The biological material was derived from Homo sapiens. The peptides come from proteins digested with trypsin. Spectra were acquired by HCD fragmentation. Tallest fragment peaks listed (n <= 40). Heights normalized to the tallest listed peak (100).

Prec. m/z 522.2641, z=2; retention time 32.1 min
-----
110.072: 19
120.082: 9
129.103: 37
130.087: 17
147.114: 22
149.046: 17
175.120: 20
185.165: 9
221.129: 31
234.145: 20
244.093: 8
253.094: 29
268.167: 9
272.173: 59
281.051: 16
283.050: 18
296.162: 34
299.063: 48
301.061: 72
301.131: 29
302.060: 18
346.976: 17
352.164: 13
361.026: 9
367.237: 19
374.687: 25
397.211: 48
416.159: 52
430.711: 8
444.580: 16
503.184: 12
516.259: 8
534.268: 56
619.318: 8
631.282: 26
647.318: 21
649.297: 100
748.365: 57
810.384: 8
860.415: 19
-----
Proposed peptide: (pyro)-QALVDHYSK
Chance of being right: 99%
PTMs: cyclisation to pyroglutamate on the N-terminus | Formula: C47H70N12O15 | Precursor mass error: +5.1 ppm | Intensity explained: 60% | Backbone bonds with an ion: 6 of 8 | Neutral mass: 1042.514 Da | Stretches of unproven order: Q1-L3
Labelled peaks: y1 = 147.11 | y2 = 234.15 | y3 = 397.21 | y4 = 534.27 | y5 = 649.30 | y6 = 748.37 | y6^2+ = 374.69 | b3 = 296.16 | b6 = 647.32 | b7 = 810.38 | y1-H2O = 129.10 | y1-NH3 = 130.09 | y4-H2O = 516.26 | y5-H2O = 631.28 | a3 = 268.17 | a6 = 619.32 | internal-DH = 253.09 | internal-HY = 301.13 | internal-VDH = 352.16 | internal-DHY = 416.16 | imm. H = 110.07